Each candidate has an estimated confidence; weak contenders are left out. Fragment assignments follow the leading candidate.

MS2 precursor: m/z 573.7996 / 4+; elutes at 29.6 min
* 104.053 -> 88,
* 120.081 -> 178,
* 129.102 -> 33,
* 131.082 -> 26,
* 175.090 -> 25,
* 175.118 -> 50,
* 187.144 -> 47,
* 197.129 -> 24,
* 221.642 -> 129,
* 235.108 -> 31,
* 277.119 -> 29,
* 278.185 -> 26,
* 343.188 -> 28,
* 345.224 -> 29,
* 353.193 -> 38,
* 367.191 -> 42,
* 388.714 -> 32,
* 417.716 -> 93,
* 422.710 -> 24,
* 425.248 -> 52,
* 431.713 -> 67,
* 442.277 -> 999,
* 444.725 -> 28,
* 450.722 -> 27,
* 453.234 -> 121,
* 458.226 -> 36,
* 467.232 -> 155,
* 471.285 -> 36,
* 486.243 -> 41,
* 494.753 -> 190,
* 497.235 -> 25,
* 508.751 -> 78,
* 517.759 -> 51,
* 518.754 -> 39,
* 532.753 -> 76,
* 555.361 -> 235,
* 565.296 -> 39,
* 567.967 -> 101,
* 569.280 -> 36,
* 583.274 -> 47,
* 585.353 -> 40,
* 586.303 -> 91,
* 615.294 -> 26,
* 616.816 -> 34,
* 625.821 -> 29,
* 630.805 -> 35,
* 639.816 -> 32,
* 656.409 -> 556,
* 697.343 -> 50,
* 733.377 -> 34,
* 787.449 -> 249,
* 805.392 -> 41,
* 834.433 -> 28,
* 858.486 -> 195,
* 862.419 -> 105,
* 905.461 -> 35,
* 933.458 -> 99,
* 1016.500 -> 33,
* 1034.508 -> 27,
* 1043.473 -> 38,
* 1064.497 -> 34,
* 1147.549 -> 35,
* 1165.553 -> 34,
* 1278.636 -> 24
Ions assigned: 1043.47 [y9+] | 615.29 [y11++] | 467.23 [y13+++] | 486.24 [y14+++] | 129.10 [y1-H2O+] | 497.24 [y4-NH3+] | 131.08 [a2+] | 120.08 [F immonium]
ID: TGNLLHLSGGISVNGDDKYFGK, uncertain
Measured neutral mass: 2291.169 Da
Another precursor seems to contribute: RWKDFEAMTLPVAR, charge 3, m/z 573.97; its peaks: 175.12 [y1+] | 343.19 [b2+] | 345.22 [y3+] | 442.28 [y4+] | 471.29 [b3+] | 555.36 [y5+] | 656.41 [y6+] | 733.38 [b5+] | 787.45 [y7+] | 858.49 [y8+] | 862.42 [b6+] | 933.46 [b7+] | 1064.50 [b8+] | 1165.55 [b9+] | 1278.64 [b10+]

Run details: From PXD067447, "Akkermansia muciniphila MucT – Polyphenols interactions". Source organism: Akkermansia muciniphila ATCC BAA-835. Cell pellets lysed by sonication in Tris buffer, proteins reduced, alkylated and trypsin digested; peptides analysed by nanoLC-MS/MS on an nLC1000 with an Orbitrap Exploris 480. Recorded for this sample: strain: MucT (ATCC BAA-835); material: cells; medium: basal medium; treatment: vehicle control; time: 12 h. enzyme=trypsin. The fragmentation method was HCD, and the measurements were made on Orbitrap Exploris 480.